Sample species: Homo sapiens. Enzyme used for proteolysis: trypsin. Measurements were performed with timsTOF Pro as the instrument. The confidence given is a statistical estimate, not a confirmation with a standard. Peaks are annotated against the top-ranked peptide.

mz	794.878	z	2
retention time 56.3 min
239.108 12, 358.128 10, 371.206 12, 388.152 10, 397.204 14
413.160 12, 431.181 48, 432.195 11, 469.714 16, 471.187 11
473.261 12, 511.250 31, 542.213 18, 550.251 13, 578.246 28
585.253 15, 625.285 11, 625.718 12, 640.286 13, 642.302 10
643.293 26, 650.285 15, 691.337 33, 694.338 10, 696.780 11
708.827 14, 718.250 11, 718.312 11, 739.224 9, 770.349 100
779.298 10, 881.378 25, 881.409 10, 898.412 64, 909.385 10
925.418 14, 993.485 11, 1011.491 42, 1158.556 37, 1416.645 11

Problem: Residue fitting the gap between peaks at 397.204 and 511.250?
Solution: Measured gap 114.046 versus residue mass 114.043: a match to asparagine (N).

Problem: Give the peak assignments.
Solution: y(3) +YSK 397.204 | y(4) +N 511.250 | y(5) +M 642.302 | y(6) +Q 770.349 | y(7) +Q 898.412 | y(8) +L 1011.491 | y(9) +F 1158.556 | y(11) +EE 1416.645 | y(11) 2+ 708.827 | b(4) 431.181 | b(5) +F 578.246 | b(6) +L 691.337 | y(7)-NH3 881.378 | y(8)-H2O 993.485 | b(4)-H2O 413.160 | a(5) 550.251

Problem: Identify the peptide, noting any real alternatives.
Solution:
  TAEEFLQQMNYSK [99%]

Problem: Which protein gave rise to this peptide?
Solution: Scinderin (SCIN, Q9Y6U3), residues 312 to 324.